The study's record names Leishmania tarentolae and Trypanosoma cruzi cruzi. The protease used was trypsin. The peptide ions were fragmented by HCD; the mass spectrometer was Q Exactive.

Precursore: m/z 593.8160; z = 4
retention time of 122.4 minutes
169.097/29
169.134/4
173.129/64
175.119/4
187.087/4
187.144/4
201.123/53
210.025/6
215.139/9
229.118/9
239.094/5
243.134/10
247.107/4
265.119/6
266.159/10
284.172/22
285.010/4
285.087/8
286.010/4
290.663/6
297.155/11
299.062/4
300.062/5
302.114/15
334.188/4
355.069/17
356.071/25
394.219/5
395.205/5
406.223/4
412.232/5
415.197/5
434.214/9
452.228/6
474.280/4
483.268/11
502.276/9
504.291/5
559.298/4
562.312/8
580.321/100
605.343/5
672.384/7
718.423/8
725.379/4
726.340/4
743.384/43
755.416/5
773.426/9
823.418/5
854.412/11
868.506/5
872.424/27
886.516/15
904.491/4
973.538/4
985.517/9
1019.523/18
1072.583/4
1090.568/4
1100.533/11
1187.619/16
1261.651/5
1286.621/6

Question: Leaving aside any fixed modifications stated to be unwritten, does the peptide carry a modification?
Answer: None.

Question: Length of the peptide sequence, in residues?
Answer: 21 residues in total.

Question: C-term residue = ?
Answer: K, that is, lysine.

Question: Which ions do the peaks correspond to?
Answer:
284.172 y2 +HK
412.232 y3 +Q
483.268 y4 +A
580.321 y5 +P
290.663 y5(2+)
743.384 y6 +Y
872.424 y7 +E
985.517 y8 +I
1100.533 y9 +D
1286.621 y10 +W
201.123 b2 +LS
973.538 b10
266.159 y2-H2O
394.219 y3-H2O
395.205 y3-NH3
854.412 y7-H2O
173.129 a2
169.097 internal PA
187.144 internal LT-CO
215.139 internal LT
229.118 internal DI
243.134 internal IE
297.155 internal PAQ
302.114 internal WD
334.188 internal PVH
415.197 internal LWD
434.214 internal PAQH
502.276 internal PAPVH
504.291 internal PVHGL
559.298 internal PAPVHG
605.343 internal PVHGLT

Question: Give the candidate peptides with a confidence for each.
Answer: LSPAPVHGLTLWDIEYPAQHK (0.99)

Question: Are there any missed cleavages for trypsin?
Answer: It has none.